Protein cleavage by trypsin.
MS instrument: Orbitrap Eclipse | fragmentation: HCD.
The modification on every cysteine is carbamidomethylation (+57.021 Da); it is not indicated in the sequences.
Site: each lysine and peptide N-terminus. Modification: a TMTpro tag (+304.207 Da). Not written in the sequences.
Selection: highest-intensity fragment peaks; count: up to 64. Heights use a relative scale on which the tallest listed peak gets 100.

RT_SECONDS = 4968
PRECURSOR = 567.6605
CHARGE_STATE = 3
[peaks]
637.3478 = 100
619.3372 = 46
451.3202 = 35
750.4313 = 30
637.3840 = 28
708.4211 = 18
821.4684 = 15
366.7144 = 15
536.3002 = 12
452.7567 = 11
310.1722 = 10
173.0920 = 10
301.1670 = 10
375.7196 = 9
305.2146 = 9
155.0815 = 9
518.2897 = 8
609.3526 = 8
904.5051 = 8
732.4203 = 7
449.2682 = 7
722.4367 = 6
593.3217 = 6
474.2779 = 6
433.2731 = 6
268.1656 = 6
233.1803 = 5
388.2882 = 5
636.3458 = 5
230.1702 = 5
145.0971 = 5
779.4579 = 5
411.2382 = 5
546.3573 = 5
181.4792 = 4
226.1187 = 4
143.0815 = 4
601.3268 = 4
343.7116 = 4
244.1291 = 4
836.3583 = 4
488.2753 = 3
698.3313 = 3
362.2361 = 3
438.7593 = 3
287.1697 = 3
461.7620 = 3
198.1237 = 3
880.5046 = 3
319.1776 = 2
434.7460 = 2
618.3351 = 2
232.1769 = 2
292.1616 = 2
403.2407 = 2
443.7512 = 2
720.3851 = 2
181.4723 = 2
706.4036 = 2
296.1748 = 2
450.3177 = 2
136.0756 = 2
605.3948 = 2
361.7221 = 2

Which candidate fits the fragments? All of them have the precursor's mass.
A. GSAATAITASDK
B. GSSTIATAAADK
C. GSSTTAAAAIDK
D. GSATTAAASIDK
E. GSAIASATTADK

B, peptide GSSTIATAAADK.

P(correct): 0.99
Ion assignments:
ion	m/z
internal AA	143.0815
internal AT-CO	145.0971
internal AT-H2O	155.0815
internal AT	173.0920
internal ATA-H2O	226.1187
internal ATA	244.1291
tag ion	305.2146
b1	362.2361
b2	449.2682
y1	451.3202
b3-H2O	518.2897
b3	536.3002
a4	609.3526
b4-H2O	619.3372
b4	637.3478
y3	637.3840
y4	708.4211
a5	722.4367
b5-H2O	732.4203
b5	750.4313
y5	779.4579
b6	821.4684
y6	880.5046
b7-H2O	904.5051